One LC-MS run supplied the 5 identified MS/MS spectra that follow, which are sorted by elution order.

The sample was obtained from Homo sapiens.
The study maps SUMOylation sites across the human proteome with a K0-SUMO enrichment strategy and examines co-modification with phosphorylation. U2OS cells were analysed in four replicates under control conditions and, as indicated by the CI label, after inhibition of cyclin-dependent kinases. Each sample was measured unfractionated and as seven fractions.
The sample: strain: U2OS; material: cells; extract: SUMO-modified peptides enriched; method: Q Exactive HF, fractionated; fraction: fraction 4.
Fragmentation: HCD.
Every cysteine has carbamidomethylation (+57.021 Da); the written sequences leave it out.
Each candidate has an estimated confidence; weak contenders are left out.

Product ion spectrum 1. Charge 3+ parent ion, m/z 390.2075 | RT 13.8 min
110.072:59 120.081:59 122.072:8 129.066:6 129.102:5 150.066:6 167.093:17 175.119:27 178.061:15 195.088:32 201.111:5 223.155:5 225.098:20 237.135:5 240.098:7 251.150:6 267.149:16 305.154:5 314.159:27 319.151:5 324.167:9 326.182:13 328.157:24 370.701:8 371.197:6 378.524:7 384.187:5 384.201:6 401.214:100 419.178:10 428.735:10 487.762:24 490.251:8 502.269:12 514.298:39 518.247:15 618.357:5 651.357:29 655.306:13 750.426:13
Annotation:
y1 +R	175.119
y3 +PE	401.214
y3++	201.111
y4 +L	514.298
y5 +H	651.357
y5++	326.182
y6 +V	750.426
y8++ +SH	487.762
y9+++ +H	371.197
b2 +GH	195.088
b4 +SH	419.178
b5 +V	518.247
b6 +H	655.306
b6++	328.157
y3-NH3	384.187
b6-H2O++	319.151
a2	167.093
a5	490.251
p-H2O+++	384.201
internal HL-CO	223.155
internal HS	225.098
internal HV	237.135
internal HL	251.150
internal SHV	324.167
imm H	110.072
Call: GHSHVHLPER
Conf.: 90%
Also possible: none
Modified residues: none
Theoretical neutral mass: 1167.5897 Da
Protein's organism: Homo sapiens
Measured neutral mass: 1167.601 Da

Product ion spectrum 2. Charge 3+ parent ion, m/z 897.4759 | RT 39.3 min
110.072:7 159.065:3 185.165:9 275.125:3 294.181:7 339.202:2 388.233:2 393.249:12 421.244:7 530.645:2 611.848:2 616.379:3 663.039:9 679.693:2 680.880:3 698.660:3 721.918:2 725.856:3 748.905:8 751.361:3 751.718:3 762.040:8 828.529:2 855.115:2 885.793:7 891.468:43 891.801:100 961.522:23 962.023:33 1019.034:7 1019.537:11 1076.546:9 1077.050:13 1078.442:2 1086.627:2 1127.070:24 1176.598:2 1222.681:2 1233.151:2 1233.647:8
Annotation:
y5	616.379
y7 +VI	828.529
y10 +HQE	1222.681
y10++	611.848
y12++ +HH	748.905
y16++	961.522
y17++ +D	1019.034
y18++ +D	1076.546
y19++ +T	1127.070
y20++ +V	1176.598
y21++ +L	1233.151
b3 +QPL	339.202
b4-NH3	421.244
b7-H2O	751.361
b13-H2O++	725.856
p-H2O+++	891.468
p-NH3+++	891.801
internal HH	275.125
imm H	110.072
y16++ M+1	962.023
y17++ M+1	1019.537
y18++ M+1	1077.050
Call: QPLVTDDPTQVHHHQEVILVQTR
Conf.: 90%
Also possible: none
Modified residues: none
Theoretical neutral mass: 2689.3936 Da
Protein's organism: Homo sapiens
Measured neutral mass: 2689.406 Da

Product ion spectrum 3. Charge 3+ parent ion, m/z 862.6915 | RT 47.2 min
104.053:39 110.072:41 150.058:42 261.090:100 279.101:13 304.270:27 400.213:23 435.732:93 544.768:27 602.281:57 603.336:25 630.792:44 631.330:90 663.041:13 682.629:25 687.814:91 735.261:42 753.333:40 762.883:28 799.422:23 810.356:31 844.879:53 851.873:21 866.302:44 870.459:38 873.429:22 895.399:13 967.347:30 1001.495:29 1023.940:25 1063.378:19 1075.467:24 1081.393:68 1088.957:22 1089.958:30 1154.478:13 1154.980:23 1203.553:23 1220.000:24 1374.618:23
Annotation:
y1 +M	150.058
y2 +E	279.101
y6	735.261
y7 +M	866.302
y8 +T	967.347
y9 +N	1081.393
b6	631.330
b8 +PA	799.422
b8++	400.213
b9 +A	870.459
b9++	435.732
b10 +M	1001.495
b11++ +S	544.768
b12 +N(+0.98)	1203.553
b12++	602.281
b13++ +G	630.792
b14 +N	1374.618
b14++	687.814
b15++ +M	753.333
b16++ +N	810.356
b21++	1088.957
b22++ +M	1154.478
y2-H2O	261.090
y9-H2O	1063.378
b17-H2O++	851.873
a6	603.336
imm M	104.053
imm H	110.072
b22++ M+1	1154.980
Call: AALTHHPAAMSN(+0.98)GNMNTMGHMMEM
Conf.: 99%
Also possible: none
Modified residues: deamidation on N12
Theoretical neutral mass: 2585.0412 Da
Protein's organism: Homo sapiens
Measured neutral mass: 2585.053 Da

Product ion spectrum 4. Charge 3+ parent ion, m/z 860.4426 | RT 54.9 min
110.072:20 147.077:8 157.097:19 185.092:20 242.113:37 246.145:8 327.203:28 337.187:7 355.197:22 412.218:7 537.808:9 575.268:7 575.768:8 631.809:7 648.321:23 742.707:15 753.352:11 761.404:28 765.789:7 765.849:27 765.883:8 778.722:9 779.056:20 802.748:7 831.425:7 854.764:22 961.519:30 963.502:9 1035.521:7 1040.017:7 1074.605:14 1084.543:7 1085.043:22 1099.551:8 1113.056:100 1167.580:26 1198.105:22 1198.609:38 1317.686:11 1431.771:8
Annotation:
y1 +Q	147.077
y2 +V	246.145
y5 +HQH	648.321
y6 +L	761.404
y8 +SI	961.519
y9 +L	1074.605
y9++	537.808
y11 +QD	1317.686
y21++	1084.543
y22++ +G	1113.056
y24++ +GL	1198.105
y25+++ +P	831.425
b2 +SP	185.092
b3 +G	242.113
b4 +L	355.197
b5 +G	412.218
b14++	575.268
b15++ +I	631.809
b17++ +QD	753.352
b24++	1167.580
b4-H2O	337.187
a2	157.097
a4	327.203
p-NH3+++	854.764
imm H	110.072
b14++ M+1	575.768
y24++ M+1	1198.609
Call: SPGLGGGEGGSHGVIQDLSILHQHVQ
Conf.: 90%
Also possible: none
Modified residues: none
Theoretical neutral mass: 2578.2888 Da
Protein's organism: Homo sapiens
Measured neutral mass: 2578.306 Da

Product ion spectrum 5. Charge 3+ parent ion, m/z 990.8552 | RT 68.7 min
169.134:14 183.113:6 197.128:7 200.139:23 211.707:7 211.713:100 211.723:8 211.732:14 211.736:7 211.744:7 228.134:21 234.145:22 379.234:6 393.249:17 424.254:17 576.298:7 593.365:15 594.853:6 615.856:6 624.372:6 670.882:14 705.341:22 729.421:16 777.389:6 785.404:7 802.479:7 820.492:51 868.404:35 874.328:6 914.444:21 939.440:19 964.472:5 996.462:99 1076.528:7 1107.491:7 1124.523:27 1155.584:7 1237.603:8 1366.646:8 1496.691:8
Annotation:
y2 +SK	234.145
y5 +NEV	576.298
y6 +E	705.341
y7 +Y	868.404
y8 +A	939.440
y9 +G	996.462
y10 +Q	1124.523
y11 +L	1237.603
y12 +E	1366.646
b2 +QV	228.134
b4 +PV	424.254
b8	820.492
y10-NH3	1107.491
b8-H2O	802.479
a2	200.139
internal VP-CO	169.134
internal VP	197.128
internal VPVP	393.249
internal PVPVTV	593.365
Call: QVPVPVTVPVATTSVEELQGAYENEVSK
Conf.: 90%
Also possible: none
Modified residues: none
Theoretical neutral mass: 2969.5233 Da
Protein's organism: Homo sapiens
Measured neutral mass: 2969.544 Da